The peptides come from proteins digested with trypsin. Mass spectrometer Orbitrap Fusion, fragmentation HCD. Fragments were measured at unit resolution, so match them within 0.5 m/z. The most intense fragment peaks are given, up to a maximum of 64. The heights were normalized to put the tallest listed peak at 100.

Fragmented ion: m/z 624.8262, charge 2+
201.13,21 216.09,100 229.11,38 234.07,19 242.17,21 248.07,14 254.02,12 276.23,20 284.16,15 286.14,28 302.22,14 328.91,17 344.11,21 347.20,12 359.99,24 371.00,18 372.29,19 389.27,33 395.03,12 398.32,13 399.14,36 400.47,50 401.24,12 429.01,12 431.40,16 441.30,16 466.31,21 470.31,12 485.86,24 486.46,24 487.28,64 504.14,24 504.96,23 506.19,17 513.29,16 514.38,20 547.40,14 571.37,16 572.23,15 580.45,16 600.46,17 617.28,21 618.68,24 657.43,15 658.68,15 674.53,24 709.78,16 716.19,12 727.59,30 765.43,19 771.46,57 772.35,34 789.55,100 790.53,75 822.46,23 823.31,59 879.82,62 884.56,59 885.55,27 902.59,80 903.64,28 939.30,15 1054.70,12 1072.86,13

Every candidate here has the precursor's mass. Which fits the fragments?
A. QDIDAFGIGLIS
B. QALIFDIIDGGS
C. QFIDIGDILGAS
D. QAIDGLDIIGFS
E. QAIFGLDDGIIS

Candidate C. Series b and y, matched ions: 1 for A, 1 for B, 10 for C, 1 for D and 3 for E.

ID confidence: 99%
Ions assigned: 234.07 y3; 276.23 b2; 347.20 y4; 372.29 b3-NH3; 389.27 b3; 486.46 b4-H2O; 487.28 b4-NH3; 600.46 b5-NH3; 617.28 b5; 657.43 b6-NH3; 674.53 b6; 771.46 b7-H2O; 772.35 b7-H2O M+1; 789.55 b7; 884.56 b8-H2O; 902.59 b8; 903.64 b8 M+1; 1054.70 b10-H2O; 1072.86 b10